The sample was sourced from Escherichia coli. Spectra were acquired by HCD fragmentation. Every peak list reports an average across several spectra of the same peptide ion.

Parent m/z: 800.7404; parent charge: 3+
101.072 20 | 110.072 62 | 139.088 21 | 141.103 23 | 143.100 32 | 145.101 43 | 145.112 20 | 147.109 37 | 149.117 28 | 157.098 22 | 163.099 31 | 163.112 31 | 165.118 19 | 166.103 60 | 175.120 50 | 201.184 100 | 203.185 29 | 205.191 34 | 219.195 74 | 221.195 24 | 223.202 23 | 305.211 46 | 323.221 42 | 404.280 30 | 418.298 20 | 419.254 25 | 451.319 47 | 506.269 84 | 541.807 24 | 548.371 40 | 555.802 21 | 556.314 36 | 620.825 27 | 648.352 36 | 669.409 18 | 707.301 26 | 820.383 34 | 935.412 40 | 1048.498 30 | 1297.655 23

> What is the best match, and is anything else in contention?
[iTRAQ8plex]-NHLNGNGVEIIDISPMGC[Carbamidomethyl]R 99%

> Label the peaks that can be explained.
mz,ion
110.072,imm. H
175.120,y1
305.211,cleaved tag
419.254,b1
506.269,b7^2
555.802,b8^2
556.314,b2
669.409,b3
707.301,y6
820.383,y7
935.412,y8
1048.498,y9

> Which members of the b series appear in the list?
b1, b2, b3, b7 and b8.